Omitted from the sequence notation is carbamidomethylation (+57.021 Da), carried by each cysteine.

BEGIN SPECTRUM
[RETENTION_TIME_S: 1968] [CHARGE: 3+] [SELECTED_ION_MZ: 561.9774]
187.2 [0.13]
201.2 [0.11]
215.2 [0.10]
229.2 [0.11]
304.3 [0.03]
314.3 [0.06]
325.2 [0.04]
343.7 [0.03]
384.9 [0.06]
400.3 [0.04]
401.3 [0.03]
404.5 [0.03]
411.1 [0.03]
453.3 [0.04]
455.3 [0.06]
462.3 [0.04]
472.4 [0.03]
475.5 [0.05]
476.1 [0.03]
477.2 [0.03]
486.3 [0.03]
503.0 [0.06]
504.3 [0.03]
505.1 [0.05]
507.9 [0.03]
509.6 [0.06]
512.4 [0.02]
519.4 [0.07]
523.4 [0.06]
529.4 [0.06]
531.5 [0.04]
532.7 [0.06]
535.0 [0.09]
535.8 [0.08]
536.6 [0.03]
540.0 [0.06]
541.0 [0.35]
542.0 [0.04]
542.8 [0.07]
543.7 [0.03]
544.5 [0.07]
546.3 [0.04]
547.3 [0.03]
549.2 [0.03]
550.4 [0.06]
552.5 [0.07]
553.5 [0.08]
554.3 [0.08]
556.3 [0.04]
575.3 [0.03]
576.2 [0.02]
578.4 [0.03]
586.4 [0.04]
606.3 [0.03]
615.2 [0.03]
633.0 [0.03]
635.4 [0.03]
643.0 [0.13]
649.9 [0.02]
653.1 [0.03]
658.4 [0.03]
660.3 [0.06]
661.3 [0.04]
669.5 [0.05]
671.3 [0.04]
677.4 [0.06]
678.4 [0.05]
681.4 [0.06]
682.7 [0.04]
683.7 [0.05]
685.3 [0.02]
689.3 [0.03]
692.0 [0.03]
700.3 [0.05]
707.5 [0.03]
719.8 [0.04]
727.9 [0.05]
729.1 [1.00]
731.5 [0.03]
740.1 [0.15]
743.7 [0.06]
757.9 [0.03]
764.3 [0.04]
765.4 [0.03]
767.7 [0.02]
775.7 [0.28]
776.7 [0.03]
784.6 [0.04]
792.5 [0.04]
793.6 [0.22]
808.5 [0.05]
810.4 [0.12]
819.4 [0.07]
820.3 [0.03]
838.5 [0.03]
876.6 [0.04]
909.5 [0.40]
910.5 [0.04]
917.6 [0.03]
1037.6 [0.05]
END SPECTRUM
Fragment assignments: {"y3": 400.3, "y4": 529.4, "b5": 535.0, "b6": 606.3, "b12++": 643.0, "b7": 677.4, "y6": 729.1, "y13++": 740.1, "y14++": 775.7}
Peptide: K[+6.0201]AITDAAMM[+15.9949]AEELK[+6.0201]K[+6.0201]
Reliability: 98%
Elemental formula: C52[13C]18H124N18O24S2
Intensity explained: 27%
Bonds covered: 8 of 14
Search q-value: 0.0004
Neutral mass: 1682.910 Da
Stretches of unproven order: I3-D5, M8-M9, A10-E11, L13-K15

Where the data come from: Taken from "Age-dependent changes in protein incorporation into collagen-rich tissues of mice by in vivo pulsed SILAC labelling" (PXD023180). The sample comes from Mus musculus. Conditions of this sample: treatment: pulsed SILAC heavy lysine diet. Proteolytic enzyme: trypsin. Fragmented using CID. MS2 resolution: low (0.5 m/z tolerance).